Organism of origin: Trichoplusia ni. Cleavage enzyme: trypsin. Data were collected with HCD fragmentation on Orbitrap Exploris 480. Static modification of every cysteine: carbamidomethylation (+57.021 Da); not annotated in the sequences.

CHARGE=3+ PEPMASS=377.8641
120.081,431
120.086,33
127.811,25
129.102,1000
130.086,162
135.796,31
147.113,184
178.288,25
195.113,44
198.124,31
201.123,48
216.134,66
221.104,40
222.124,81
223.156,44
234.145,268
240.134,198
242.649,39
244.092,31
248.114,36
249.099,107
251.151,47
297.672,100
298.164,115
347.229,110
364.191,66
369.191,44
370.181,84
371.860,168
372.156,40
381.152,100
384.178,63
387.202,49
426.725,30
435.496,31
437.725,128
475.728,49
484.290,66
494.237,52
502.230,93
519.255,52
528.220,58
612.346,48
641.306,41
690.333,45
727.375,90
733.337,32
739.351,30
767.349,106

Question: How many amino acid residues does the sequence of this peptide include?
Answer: The peptide is 9 residues long.

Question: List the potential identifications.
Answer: EKFDQHISK
Match confidence: very high

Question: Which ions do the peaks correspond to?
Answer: 120.081 = imm F; 129.102 = y1-H2O; 130.086 = y1-NH3; 147.113 = y1; 201.123 = int. IS; 216.134 = y2-H2O; 223.156 = int. HI-CO; 234.145 = y2; 240.134 = b2-H2O; 242.649 = y4²⁺; 244.092 = int. DQ; 251.151 = int. HI; 297.672 = y5-H2O²⁺; 298.164 = y5-NH3²⁺; 347.229 = y3; 364.191 = y6²⁺; 371.860 = precursor-H2O³⁺; 381.152 = int. DQH; 384.178 = b6-H2O²⁺; 387.202 = b3-H2O; 437.725 = y7²⁺; 484.290 = y4; 494.237 = int. DQHI; 502.230 = b4-H2O; 519.255 = int. KFDQ; 528.220 = int. FDQH; 612.346 = y5; 727.375 = y6; 767.349 = b6-H2O